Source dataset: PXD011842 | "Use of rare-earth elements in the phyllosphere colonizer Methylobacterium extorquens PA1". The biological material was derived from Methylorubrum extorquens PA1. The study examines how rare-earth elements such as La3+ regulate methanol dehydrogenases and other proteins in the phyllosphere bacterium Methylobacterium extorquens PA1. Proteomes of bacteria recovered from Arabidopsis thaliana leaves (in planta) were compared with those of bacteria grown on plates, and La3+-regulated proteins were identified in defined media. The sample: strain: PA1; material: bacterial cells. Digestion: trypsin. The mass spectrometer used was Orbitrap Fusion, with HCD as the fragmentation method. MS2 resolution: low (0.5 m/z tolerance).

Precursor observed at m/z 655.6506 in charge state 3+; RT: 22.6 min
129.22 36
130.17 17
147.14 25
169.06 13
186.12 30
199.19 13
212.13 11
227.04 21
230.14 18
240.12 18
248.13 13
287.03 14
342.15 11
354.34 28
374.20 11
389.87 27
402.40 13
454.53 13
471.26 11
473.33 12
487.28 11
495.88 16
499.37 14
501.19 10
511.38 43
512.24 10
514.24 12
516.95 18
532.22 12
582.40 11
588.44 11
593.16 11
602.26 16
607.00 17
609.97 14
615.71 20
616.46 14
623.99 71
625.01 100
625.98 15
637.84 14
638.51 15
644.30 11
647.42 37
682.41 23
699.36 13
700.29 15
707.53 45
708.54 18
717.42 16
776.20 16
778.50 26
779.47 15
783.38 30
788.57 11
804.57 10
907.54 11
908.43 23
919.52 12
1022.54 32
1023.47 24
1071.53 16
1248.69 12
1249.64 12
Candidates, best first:
* ANTQTSNPEN(+0.98)EAPVHVQK: high
Mods: deamidation on N10
Molecular formula: C81H129N25O32
Matched intensity: 48%
Bonds covered: 11 of 17
Species: Methylorubrum extorquens
Order not shown by the fragments: A1-N2, T5-N7, P8-E9, P13-V14, V16-Q17
Labelled peaks: 129.22 [y1-H2O+], 147.14 [y1+], 169.06 [b2-NH3+], 186.12 [b2+], 287.03 [b3+], 354.34 [y6++], 374.20 [y3+], 389.87 [y7++], 454.53 [y8++], 511.38 [y4+], 512.24 [y4+ iso1], 625.01 [y11++], 699.36 [b7-H2O+], 700.29 [b7-NH3+], 707.53 [y6+], 708.54 [y6+ iso1], 717.42 [b7+], 776.20 [y14++], 778.50 [y7+], 779.47 [y7+ iso1], 907.54 [y8+], 1022.54 [y9+], 1023.47 [y9+ iso1], 1248.69 [y11+], 1249.64 [y11+ iso1]